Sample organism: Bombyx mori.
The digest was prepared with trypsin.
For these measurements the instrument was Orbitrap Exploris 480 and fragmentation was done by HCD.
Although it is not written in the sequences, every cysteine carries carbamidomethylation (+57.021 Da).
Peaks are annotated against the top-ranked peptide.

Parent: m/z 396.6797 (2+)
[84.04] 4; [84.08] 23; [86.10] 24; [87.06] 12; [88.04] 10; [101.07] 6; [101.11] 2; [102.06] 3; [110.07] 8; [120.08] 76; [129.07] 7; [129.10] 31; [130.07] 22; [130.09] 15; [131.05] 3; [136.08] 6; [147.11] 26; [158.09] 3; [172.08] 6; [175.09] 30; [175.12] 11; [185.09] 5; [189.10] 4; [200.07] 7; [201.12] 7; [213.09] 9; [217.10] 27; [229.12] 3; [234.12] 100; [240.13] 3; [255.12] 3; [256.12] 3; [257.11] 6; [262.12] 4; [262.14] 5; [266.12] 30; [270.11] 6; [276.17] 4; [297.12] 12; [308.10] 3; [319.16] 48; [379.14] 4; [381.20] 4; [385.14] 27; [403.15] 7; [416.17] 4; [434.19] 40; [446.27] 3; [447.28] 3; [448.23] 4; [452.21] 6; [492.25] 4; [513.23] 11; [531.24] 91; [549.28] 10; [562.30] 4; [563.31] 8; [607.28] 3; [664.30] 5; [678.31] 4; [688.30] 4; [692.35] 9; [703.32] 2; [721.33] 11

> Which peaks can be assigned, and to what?
84.08 = imm K-NH3, 87.06 = a1, 88.04 = imm D, 101.11 = imm K, 120.08 = imm F, 129.10 = y1-H2O, 130.09 = y1-NH3, 147.11 = y1, 185.09 = int. PD-CO, 213.09 = int. PD, 234.12 = a2, 262.12 = b2, 262.14 = y2, 266.12 = y5++, 270.11 = int. PDG, 319.16 = y3, 385.14 = int. PDGD, 434.19 = y4, 513.23 = y5-H2O, 531.24 = y5, 678.31 = y6

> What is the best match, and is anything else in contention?
NFPDGDK, 99%

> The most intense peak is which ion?
The peak at m/z 234.12 is the ion a2, which here means the first 2 residues (NF), charge 1+, minus CO.

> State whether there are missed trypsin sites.
It has none.